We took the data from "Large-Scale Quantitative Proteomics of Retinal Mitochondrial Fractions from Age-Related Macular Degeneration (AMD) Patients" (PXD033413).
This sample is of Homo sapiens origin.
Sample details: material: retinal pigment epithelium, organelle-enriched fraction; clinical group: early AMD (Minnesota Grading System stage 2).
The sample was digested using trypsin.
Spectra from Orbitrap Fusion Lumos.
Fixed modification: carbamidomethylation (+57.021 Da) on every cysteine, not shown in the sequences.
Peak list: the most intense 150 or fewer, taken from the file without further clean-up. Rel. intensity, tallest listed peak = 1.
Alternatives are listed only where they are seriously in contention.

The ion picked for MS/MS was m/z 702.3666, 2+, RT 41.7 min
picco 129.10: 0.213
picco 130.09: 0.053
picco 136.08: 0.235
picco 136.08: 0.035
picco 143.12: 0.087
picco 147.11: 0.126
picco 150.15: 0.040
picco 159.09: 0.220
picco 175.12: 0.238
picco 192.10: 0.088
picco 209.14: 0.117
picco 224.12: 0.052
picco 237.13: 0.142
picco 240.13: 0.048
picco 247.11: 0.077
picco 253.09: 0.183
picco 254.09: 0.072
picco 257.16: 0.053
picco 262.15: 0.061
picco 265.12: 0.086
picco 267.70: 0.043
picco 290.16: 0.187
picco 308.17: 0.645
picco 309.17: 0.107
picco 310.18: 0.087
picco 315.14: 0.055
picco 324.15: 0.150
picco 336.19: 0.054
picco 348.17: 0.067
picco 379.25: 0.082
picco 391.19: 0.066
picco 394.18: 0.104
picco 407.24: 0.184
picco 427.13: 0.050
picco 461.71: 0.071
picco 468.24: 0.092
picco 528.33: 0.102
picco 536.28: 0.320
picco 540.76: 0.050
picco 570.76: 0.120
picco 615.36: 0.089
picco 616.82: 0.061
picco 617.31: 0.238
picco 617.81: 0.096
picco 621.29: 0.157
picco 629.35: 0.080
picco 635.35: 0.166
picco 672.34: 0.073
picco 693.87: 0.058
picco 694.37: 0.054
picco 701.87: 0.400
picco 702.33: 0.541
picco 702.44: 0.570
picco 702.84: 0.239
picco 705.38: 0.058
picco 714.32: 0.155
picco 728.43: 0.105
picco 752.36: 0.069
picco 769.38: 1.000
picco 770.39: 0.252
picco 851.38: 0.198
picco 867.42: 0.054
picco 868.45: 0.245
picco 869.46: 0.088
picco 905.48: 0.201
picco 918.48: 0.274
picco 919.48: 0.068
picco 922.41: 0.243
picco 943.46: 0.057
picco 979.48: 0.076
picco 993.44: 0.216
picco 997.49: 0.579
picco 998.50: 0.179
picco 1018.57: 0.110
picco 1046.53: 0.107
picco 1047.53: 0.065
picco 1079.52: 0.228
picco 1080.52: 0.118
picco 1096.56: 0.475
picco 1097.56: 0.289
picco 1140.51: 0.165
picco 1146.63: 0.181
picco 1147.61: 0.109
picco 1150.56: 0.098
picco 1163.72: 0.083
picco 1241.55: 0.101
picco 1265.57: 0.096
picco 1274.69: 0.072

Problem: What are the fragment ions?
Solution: a2 (143.12), y1 (175.12), b3-H2O (290.16), b3 (308.17), b3+i (309.17), a4 (379.25), b4 (407.24), b5 (536.28), y11^2 (617.31), y11^2+i (617.81), b6 (635.35), y6 (672.34), y7-NH3 (752.36), y7 (769.38), y7+i (770.39), y8 (868.45), y8+i (869.46), y9-H2O (979.48), y9 (997.49), y9+i (998.50), y10 (1096.56), y10+i (1097.56)

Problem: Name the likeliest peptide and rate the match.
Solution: GIHVEVPPAEAER, near certain
Probably co-isolated: YTFAAHMDGTYK (2+), giving y1 (147.11), b2 (265.12), y2 (310.18), y4 (468.24), y8 (922.41), y9 (993.44), y10 (1140.51)